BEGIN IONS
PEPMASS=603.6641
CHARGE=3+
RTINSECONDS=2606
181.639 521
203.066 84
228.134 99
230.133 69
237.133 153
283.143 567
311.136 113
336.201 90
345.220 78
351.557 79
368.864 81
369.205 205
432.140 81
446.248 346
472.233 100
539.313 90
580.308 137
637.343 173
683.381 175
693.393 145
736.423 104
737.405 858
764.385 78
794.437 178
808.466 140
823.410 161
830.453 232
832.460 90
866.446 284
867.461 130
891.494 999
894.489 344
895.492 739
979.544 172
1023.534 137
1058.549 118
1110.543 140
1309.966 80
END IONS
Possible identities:
* VHVALYFIEPTGHGLR [99%]
Calculated mass: 1807.9733 Da
Precursor error: -1.6 ppm
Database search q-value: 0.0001
Protein: Seventh homolog of septin 1 (SHS1, Q07657)
Position in protein: 181-196
Species: Saccharomyces cerevisiae
Neutral mass: 1807.970 Da
Stretches of unproven order: V1-H2, A4-Y6, P10-H13, G14-R16
What each peak is: 345.220 is y_3+; 737.405 is y_7+; 369.205 is y_7++; 866.446 is y_8+; 979.544 is y_9+; 237.133 is b_2+; 336.201 is b_3+; 683.381 is b_6+; 830.453 is b_7+
Probable second peptide in the scan: SDIPTILYER/2 at m/z 603.82, with 203.066 is b_2+; 580.308 is y_4+; 693.393 is y_5+; 794.437 is y_6+; 891.494 is y_7+

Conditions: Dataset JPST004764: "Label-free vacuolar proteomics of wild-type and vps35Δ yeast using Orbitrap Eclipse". Taxonomy: Saccharomyces cerevisiae. Conditions of this sample: strain: BY4741; material: isolated vacuoles; genotype: vps35 deletion; time: stationary phase. Cleavage enzyme: trypsin. Instrument = Orbitrap Eclipse; fragmentation = HCD.